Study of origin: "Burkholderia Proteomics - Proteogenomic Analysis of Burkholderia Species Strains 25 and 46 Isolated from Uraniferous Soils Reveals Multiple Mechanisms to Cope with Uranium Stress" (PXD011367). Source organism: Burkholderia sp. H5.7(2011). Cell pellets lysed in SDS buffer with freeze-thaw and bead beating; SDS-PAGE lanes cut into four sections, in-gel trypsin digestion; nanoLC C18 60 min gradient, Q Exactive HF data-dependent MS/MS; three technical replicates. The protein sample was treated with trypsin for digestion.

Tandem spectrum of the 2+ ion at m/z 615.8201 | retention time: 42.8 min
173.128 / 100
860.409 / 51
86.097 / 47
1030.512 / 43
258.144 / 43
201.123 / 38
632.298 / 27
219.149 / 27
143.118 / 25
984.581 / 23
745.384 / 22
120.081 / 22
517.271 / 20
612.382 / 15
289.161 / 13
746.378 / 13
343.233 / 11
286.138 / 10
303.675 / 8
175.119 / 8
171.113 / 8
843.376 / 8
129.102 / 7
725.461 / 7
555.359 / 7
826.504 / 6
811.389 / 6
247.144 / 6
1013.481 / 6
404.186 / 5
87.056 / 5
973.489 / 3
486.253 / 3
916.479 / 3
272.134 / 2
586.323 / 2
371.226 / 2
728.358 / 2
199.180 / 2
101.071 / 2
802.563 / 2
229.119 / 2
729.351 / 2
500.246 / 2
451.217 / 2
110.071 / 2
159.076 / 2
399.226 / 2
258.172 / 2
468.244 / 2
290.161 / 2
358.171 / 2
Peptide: SLGIDIDLDRN
Probability: 99%
Molecular formula: C51H87N15O20
Error: +0.4 ppm
Matched intensity: 74%
Bonds covered: 8 of 10
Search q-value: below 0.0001
Measured neutral mass: 1229.626 Da
Labelled peaks: immonium L/I at 86.097, immonium N at 87.056, LG-CO internal at 143.118, LG internal at 171.113, a2 at 173.128, b2 at 201.123, ID internal at 229.119, b3 at 258.144, y2-NH3 at 272.134, GID internal at 286.138, y2 at 289.161, a4 at 343.233, b4 at 371.226, y3 at 404.186, b5-H2O at 468.244, b5 at 486.253, y4-NH3 at 500.246, y4 at 517.271, y5 at 632.298, y6-NH3 at 728.358, y6 at 745.384, y7-NH3 at 843.376, y7 at 860.409, y8 at 973.489, y9-NH3 at 1013.481, y9 at 1030.512
Probable co-eluting peptide: FVGTTLGPLAVR [z=2] - y1 at 175.119, b2 at 247.144, y5 at 555.359, y6 at 612.382, y7 at 725.461, y10 at 984.581